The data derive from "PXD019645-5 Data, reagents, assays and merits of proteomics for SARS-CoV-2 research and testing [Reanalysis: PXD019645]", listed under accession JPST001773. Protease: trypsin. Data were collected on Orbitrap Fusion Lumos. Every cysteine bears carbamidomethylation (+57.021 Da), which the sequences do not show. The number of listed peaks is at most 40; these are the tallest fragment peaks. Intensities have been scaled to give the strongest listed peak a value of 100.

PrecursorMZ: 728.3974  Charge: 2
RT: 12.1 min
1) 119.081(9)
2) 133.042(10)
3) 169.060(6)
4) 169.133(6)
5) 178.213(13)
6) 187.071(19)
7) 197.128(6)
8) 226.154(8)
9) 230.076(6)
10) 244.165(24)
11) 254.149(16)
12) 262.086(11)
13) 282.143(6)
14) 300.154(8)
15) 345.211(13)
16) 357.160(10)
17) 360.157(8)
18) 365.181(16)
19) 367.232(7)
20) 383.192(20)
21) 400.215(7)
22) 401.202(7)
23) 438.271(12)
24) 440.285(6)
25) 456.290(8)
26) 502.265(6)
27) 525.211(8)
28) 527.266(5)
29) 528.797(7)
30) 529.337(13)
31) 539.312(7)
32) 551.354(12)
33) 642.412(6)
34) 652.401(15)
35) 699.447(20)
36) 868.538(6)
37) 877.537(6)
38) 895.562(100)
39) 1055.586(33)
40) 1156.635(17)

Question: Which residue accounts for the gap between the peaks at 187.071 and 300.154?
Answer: They sit 113.083 apart, and that matches leucine or isoleucine (L/I) (residue mass 113.084).

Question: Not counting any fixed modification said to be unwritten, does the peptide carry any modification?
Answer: No reportable modification.

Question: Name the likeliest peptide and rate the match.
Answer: EGLTCPVGIALTPK
Match probability: 0.99

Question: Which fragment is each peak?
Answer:
y9	895.56
y10	1055.59
y2	244.17
b4-H2O	383.19
y7	699.45
b2	187.07
y11	1156.64
internal PVG	254.15
y5	529.34
y3	345.21
internal PVGIA	438.27
internal PVGIAL	551.35
internal TC	262.09
C(cam) immonium	133.04
internal CPV	357.16
b3	300.15
y2-H2O	226.15
b4	401.20
internal PVGI	367.23
y6	642.41
internal PV-CO	169.13
b3-H2O	282.14
internal PV	197.13
y4-H2O	440.29
b2-H2O	169.06
y9-H2O	877.54